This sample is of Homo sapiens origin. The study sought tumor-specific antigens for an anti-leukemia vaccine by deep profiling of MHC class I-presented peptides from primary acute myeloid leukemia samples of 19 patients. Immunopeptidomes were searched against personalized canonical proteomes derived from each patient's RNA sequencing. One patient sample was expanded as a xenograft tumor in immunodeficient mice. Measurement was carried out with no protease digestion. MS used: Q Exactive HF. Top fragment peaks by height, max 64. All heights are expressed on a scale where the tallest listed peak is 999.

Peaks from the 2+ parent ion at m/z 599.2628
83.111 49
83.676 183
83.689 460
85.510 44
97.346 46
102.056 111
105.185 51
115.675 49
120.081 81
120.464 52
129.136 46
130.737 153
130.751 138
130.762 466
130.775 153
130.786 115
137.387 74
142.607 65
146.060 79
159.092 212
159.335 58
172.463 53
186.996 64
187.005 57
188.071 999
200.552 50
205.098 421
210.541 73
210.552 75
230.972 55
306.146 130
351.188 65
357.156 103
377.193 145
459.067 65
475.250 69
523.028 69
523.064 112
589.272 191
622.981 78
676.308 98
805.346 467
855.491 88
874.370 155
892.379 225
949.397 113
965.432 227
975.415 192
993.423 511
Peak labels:
993.423 → b9
805.346 → b7
205.098 → y1
965.432 → a9
892.379 → b8
159.092 → imm. W
975.415 → b9-18
589.272 → b5
874.370 → b8-18
377.193 → b3
306.146 → y2
102.056 → imm. E
676.308 → b6
Best hit: RGYPDSESTW (0.99)
Formula: C52H72N14O19
Error: +1.0 ppm
Bonds covered: 6 of 9
From protein: Histone-lysine N-methyltransferase SUV39H1 (SUV39H1, O43463)
Position in protein: 65-74
Taxon: Homo sapiens